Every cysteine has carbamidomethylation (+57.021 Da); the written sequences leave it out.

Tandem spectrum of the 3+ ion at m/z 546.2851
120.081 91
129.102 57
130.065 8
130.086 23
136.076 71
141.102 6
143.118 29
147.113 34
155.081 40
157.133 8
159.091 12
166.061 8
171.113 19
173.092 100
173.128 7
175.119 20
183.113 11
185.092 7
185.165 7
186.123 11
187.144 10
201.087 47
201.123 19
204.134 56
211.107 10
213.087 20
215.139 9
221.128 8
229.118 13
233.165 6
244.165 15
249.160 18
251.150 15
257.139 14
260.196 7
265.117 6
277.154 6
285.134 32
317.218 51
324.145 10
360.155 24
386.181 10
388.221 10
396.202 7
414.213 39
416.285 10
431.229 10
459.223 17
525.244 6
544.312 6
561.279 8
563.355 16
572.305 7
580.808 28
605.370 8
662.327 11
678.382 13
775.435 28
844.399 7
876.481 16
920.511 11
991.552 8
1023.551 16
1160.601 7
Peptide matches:
1. AEYIHFTPDFVLGK [0.99]
PTMs: none; Theoretical neutral mass: 1635.8297 Da; Precursor mass error: +2.3 ppm; Bond coverage: 11 of 13; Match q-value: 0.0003
Matched peaks: imm(F) 120.081, y1-H2O 129.102, y1-NH3 130.086, imm(Y) 136.076, internal-LG-CO 143.118, y1 147.113, internal-LG 171.113, a2 173.092, internal-PD-CO 185.092, y2-H2O 186.123, b2 201.087, y2 204.134, internal-PD 213.087, internal-YI-CO 249.160, internal-IH 251.150, internal-HF-CO 257.139, internal-YI 277.154, internal-HF 285.134, y3 317.218, internal-PDF 360.155, internal-HFT 386.181, y7^2 388.221, internal-YIH 414.213, y4 416.285, b4-H2O 459.223, internal-YIHF 561.279, y5 563.355, internal-PDFVL 572.305, y10^2 580.808, y6 678.382, y7 775.435, b7-H2O 844.399, y8 876.481, y9 1023.551, y10 1160.601

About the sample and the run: Enzymatic digestion was performed using trypsin. Setup: Q Exactive, HCD.